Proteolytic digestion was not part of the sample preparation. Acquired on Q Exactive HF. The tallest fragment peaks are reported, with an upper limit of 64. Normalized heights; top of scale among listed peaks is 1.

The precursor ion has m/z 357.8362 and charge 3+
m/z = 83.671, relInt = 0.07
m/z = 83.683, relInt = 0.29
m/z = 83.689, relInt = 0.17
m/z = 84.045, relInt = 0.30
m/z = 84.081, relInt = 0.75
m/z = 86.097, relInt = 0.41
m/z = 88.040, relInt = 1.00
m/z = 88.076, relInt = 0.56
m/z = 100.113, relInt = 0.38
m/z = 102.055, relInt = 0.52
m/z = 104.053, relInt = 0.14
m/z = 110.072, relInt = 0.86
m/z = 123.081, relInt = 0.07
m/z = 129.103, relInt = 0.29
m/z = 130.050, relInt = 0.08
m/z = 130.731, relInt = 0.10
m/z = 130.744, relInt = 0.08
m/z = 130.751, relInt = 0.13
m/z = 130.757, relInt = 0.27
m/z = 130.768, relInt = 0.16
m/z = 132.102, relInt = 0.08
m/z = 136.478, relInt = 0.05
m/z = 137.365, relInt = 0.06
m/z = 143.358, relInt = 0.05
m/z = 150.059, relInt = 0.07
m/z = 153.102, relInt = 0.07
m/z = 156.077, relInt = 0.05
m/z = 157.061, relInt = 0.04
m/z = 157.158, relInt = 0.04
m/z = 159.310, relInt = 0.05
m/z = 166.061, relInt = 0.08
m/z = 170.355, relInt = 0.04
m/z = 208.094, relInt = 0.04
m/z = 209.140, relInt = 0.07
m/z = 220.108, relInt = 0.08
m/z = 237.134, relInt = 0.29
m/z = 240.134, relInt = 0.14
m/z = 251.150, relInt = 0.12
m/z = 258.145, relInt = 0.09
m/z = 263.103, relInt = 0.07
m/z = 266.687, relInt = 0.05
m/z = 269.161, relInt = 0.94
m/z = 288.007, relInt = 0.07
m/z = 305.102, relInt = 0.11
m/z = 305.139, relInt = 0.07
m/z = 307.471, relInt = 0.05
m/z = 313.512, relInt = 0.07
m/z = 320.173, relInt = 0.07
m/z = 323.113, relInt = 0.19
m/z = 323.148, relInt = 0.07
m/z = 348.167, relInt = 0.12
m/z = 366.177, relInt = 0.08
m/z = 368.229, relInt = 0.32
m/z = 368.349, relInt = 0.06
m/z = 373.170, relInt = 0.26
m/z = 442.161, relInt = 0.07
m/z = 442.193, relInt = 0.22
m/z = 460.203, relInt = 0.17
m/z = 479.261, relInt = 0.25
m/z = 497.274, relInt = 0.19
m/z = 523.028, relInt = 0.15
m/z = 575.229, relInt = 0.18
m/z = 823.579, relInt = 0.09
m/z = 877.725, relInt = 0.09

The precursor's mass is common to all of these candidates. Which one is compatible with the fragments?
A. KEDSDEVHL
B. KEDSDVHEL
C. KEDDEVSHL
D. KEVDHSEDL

Candidate A. Count of matched b and y ions: 8 for A, 6 for B, 4 for C and 2 for D.

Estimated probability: 0.99
Identified fragments:
84.045 → imm. E-18
84.081 → imm. K-17
86.097 → imm. L/I
88.040 → imm. D
102.055 → imm. E
110.072 → imm. H
132.102 → y_1
240.134 → b_2-18
251.150 → y_2-18
258.145 → b_2
269.161 → y_2
348.167 → EVH-18 internal
366.177 → EVH internal
368.229 → y_3
373.170 → b_3
442.193 → b_4-18
460.203 → b_4
479.261 → y_4-18
497.274 → y_4
575.229 → b_5